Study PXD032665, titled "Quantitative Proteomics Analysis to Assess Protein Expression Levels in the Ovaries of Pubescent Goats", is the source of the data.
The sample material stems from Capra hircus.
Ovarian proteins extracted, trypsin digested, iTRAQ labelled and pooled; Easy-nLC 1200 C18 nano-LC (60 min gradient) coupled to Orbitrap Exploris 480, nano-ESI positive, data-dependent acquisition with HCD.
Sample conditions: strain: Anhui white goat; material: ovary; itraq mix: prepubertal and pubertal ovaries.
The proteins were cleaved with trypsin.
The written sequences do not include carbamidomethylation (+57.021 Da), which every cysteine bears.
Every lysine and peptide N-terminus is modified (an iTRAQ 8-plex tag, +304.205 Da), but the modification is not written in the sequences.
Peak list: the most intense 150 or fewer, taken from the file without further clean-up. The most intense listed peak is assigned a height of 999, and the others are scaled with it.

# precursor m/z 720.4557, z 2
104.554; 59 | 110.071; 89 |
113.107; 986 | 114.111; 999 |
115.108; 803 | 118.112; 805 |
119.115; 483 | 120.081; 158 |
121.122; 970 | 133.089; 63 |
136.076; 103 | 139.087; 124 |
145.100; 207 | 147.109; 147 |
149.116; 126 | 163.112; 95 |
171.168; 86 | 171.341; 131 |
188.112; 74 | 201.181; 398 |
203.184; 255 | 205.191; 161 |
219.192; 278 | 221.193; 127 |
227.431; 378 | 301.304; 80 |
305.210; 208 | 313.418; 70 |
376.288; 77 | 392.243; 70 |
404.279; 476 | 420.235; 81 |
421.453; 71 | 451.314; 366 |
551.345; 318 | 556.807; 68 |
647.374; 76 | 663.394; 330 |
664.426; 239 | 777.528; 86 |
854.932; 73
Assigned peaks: y_1 at 451.314 | y_3 at 663.394 | b_1 at 404.279 | b_2 at 551.345 | b_3 at 664.426 | a_1 at 376.288 | tag ion at 305.210 | reporter ion at 113.107 | reporter ion at 114.111 | reporter ion at 115.108 | reporter ion at 118.112 | reporter ion at 119.115 | reporter ion at 121.122
Best match: VFLLPDK
Est. probability: 85%
Theoretical neutral mass: 1438.9009 Da
Precursor mass error: -2.8 ppm
Bond coverage: 5 of 6
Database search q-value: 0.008
Precursor neutral mass: 1438.897 Da
Order not shown by the fragments: P5-D6